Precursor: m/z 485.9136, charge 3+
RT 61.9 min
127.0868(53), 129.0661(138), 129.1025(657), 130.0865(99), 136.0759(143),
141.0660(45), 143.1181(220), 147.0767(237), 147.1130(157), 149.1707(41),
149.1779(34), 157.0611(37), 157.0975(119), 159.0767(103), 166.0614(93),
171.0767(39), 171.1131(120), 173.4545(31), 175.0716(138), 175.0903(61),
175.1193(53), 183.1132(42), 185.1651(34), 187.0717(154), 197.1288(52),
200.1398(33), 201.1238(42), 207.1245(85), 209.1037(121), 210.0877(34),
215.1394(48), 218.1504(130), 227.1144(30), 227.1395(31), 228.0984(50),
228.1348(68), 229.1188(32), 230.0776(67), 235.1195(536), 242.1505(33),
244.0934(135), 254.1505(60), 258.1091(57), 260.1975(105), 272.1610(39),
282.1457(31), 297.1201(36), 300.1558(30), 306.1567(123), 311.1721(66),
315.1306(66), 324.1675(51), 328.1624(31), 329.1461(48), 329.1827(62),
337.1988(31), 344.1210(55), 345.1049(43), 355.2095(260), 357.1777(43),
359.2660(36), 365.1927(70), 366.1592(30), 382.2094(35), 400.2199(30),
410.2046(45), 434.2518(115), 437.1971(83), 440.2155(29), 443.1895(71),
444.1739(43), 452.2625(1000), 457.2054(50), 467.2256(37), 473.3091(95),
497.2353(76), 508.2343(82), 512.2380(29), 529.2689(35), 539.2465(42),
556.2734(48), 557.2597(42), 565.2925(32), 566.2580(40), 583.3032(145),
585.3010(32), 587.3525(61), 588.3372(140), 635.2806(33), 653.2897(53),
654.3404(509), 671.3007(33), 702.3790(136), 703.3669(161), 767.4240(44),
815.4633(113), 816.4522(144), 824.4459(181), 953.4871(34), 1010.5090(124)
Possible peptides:
  SSTGLGEGIAMPHAK [0.99]
Modified residues: none | Calculated mass: 1454.7188 Da | Precursor mass error: +0.1 ppm | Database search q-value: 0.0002 | Observed mass: 1454.719 Da | Residues whose order the peaks leave open: T3-L5
Peak assignments: y1-H2O (129.1025), y1-NH3 (130.0865), a2 (147.0767), y1 (147.1130), b2-H2O (157.0611), b2 (175.0716), y2-H2O (200.1398), y2-NH3 (201.1238), y2 (218.1504), int(GLG) (228.1348), int(GIA) (242.1505), int(GEG) (244.0934), int(TGL-H2O) (254.1505), b3-H2O (258.1091), int(TGL) (272.1610), int(LGE-H2O) (282.1457), int(LGE) (300.1558), int(PHA) (306.1567), b4-H2O (315.1306), int(TGLG) (329.1827), y3-H2O (337.1988), y3 (355.2095), int(GLGE) (357.1777), int(MPH) (366.1592), y4-H2O (434.2518), int(AMPH) (437.1971), y4 (452.2625), y5 (583.3032), y6 (654.3404), b8-H2O (671.3007), y7 (767.4240), y8 (824.4459), y9 (953.4871), y10 (1010.5090)
Another precursor seems to contribute: GVLDNNVIK, charge 2, m/z 486.28; its peaks: b2 (157.0975), y2 (260.1975), y3 (359.2660), y4 (473.3091), y5 (587.3525), y6 (702.3790), y7 (815.4633)

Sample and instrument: The sample is from Fusobacterium nucleatum subsp. nucleatum ATCC 23726. Digestion: trypsin. Recorded with HCD fragmentation (instrument: Orbitrap Fusion).